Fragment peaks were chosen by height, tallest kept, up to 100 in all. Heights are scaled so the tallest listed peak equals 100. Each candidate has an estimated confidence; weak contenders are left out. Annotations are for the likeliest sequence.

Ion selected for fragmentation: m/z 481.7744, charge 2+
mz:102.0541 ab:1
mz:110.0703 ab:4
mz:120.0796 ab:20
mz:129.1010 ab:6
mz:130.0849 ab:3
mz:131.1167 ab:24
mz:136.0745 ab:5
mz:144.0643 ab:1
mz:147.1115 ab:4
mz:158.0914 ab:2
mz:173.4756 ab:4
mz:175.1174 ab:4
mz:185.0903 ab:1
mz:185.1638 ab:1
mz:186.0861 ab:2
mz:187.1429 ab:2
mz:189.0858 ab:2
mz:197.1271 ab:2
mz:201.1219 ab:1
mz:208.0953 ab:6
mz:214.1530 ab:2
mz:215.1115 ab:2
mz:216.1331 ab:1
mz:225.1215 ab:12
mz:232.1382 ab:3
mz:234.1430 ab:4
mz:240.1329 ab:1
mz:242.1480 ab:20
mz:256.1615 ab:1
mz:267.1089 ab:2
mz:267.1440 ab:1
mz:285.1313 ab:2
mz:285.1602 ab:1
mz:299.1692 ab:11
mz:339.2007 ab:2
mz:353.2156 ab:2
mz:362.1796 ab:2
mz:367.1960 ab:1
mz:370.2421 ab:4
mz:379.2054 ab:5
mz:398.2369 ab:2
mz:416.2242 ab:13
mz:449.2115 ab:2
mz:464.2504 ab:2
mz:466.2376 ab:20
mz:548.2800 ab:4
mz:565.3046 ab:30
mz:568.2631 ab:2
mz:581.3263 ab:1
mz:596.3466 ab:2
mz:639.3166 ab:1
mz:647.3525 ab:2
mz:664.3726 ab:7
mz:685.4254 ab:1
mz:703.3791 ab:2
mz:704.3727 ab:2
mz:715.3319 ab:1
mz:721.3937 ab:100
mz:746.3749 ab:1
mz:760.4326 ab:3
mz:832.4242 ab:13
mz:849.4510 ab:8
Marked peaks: 721.3937 -> y7; 565.3046 -> y5; 466.2376 -> y4; 242.1480 -> b2; 120.0796 -> imm F; 416.2242 -> y8-H2O^2+; 832.4242 -> y8-NH3; 225.1215 -> b2-NH3; 299.1692 -> b3; 849.4510 -> y8; 664.3726 -> y6; 379.2054 -> y3; 175.1174 -> y1; 370.2421 -> a4; 548.2800 -> y5-NH3; 232.1382 -> y2; 362.1796 -> y3-NH3; 449.2115 -> y4-NH3; 186.0861 -> int. QG; 398.2369 -> b4; 158.0914 -> y1-NH3; 214.1530 -> a2; 704.3727 -> y7-NH3; 647.3525 -> y6-NH3; 215.1115 -> y2-NH3; 703.3791 -> y7-H2O; 256.1615 -> int. GVV
Potential peptides:
  LQGVVSFGR - very strong, 99%
Modified residues: none
Monoisotopic mass: 961.5345 Da
Error: -0.3 ppm
Intensity explained: 75%
Cleavages seen: 8 of 8
Measured neutral mass: 961.534 Da

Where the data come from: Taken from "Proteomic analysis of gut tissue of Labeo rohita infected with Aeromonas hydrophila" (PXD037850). Organism(s): Labeo rohita. Recorded for this sample: material: intestine tissue; treatment: vehicle (PBS injection); time: 48 hours post infection. Protease: trypsin. Fragmentation was carried out by HCD, with Orbitrap Fusion as the instrument.